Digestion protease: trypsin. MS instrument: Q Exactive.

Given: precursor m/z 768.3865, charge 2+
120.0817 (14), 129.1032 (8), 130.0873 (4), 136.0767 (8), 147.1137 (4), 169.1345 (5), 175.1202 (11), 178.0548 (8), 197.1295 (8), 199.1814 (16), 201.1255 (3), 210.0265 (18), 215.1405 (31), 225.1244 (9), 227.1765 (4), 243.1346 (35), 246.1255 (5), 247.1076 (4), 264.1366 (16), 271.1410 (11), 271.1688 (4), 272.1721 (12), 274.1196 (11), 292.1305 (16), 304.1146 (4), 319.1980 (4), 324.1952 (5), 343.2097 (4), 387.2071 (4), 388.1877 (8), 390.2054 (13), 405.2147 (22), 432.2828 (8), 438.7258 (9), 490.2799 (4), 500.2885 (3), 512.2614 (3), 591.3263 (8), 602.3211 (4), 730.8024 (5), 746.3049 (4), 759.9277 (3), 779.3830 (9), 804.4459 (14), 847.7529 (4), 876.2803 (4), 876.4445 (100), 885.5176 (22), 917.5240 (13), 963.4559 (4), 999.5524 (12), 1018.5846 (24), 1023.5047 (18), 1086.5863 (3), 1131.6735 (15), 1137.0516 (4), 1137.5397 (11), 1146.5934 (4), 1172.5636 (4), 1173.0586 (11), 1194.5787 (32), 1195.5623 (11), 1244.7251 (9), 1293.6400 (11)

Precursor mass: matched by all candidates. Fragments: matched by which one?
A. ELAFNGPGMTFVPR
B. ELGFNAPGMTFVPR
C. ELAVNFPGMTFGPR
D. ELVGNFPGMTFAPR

D, namely ELVGNFPGMTFAPR. How many b and y ions does each candidate match? 4 for A, 4 for B, 4 for C and 14 for D.

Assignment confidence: very high, 99%
Peaks accounted for:
120.0817 F immonium
175.1202 y(1)+
215.1405 a(2)+
225.1244 b(2)-H2O+
243.1346 b(2)+
271.1410 internal VGN
272.1721 y(2)+
324.1952 b(3)-H2O+
343.2097 y(3)+
438.7258 y(8)++
490.2799 y(4)+
512.2614 y(9)++
591.3263 y(5)+
779.3830 y(7)+
876.4445 y(8)+
1023.5047 y(9)+
1137.5397 y(10)+
1194.5787 y(11)+
1293.6400 y(12)+